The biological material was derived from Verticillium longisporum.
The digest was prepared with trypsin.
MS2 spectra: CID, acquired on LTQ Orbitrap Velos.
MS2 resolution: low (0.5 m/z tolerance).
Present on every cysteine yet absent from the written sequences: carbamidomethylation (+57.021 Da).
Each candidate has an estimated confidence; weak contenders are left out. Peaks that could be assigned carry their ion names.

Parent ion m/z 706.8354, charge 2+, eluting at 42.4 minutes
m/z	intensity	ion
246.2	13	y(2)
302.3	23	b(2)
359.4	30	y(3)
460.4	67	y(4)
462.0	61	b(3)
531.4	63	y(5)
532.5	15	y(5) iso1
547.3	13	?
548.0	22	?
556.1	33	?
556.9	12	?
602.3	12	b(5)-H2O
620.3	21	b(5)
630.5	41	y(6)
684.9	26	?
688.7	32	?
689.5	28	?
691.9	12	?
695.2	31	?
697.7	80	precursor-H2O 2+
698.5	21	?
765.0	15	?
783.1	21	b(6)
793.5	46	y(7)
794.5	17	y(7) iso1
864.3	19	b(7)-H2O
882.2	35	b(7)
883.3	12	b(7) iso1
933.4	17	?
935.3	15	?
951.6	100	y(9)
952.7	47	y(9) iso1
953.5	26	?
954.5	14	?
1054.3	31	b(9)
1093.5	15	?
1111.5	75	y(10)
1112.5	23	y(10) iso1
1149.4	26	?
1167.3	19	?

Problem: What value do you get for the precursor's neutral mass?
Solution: M = (m/z − 1.00728) × 2 = 1411.656 Da.

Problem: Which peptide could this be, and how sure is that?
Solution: {"DWCGTYVATIAR": "99%"}